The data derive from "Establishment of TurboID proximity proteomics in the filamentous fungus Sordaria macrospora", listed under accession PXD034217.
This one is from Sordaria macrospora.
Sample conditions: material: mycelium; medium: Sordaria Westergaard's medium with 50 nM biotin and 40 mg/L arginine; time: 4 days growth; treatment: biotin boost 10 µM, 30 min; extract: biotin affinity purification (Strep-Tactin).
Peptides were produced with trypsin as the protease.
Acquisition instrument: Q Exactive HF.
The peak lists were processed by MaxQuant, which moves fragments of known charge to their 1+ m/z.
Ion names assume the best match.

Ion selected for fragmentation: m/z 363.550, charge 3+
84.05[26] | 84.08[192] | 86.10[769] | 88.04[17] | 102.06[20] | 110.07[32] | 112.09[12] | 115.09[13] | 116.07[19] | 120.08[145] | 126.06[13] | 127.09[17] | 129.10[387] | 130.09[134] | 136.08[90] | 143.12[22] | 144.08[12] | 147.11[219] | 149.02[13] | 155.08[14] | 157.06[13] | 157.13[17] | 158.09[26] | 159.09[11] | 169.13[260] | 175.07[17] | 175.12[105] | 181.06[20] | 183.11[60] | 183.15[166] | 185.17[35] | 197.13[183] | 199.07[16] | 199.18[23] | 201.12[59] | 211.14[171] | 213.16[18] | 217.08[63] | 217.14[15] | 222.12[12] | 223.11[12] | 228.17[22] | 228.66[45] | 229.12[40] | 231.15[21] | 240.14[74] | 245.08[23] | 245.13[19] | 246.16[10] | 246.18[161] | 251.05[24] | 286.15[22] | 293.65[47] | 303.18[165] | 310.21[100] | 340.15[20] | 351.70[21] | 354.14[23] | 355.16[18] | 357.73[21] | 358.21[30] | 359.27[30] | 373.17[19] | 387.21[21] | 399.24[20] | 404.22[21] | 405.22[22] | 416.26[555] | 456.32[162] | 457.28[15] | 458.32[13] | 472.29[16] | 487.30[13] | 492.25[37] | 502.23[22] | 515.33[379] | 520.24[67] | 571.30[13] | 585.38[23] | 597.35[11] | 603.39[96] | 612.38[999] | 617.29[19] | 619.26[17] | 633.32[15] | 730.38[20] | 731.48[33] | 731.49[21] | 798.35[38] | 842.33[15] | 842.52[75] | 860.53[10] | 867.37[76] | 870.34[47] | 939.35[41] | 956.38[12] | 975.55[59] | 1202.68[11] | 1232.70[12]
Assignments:
* 147.11 = y1
* 246.18 = y2
* 359.27 = y3
* 456.32 = y4
* 228.66 = y4++
* 603.39 = y5
* 731.48 = y6
* 860.53 = y7
* 975.55 = y8
* 229.12 = b2
* 633.32 = b5
* 730.38 = b6
* 129.10 = y1-H2O
* 130.09 = y1-NH3
* 228.17 = y2-H2O
* 357.73 = y6-NH3++
* 842.52 = y7-H2O
* 340.15 = b3-H2O
* 201.12 = a2
* 310.21 = int. PIV
* 355.16 = int. DEK-H2O
* 358.21 = int. FPI
* 373.17 = int. DEK
* 520.24 = int. DEKF
* 84.05 = imm(E-H2O)
* 84.08 = imm(K-NH3)
* 86.10 = imm(L/I)
* 88.04 = imm(D)
* 102.06 = imm(E)
* 120.08 = imm(F)
Call: LDEKFPIVK
P(correct): 0.99
Modifications: none; Chemical formula: C52H85N11O14; Calculated mass: 1087.6277 Da; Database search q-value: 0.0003; Taxon: Sordaria macrospora; Neutral mass: 1087.628 Da